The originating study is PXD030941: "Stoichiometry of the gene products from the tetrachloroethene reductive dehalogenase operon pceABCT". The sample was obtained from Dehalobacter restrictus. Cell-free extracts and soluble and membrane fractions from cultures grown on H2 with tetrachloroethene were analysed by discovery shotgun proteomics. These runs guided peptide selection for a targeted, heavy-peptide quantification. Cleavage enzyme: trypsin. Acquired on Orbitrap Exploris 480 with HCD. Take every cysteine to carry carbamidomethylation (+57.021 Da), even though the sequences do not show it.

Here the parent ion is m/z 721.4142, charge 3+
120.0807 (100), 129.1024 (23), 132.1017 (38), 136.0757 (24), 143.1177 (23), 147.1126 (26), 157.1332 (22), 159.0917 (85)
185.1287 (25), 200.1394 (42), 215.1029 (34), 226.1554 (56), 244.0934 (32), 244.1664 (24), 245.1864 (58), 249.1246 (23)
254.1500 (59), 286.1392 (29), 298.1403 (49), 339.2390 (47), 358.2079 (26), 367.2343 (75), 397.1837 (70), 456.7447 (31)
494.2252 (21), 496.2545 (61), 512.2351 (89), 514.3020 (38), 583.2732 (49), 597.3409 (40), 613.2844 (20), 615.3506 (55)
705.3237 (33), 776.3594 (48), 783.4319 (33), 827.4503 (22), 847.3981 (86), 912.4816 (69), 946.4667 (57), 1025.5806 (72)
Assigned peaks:
m/z 129.1024: y(1)-H2O
m/z 147.1126: y(1)
m/z 226.1554: y(2)-H2O
m/z 244.0934: b(2)
m/z 244.1664: y(2)
m/z 339.2390: y(3)-H2O
m/z 1025.5806: y(10)
Likeliest peptide: DQVAAVIVELVPANMGVVLPK, 50%
Precursor neutral mass: 2161.221 Da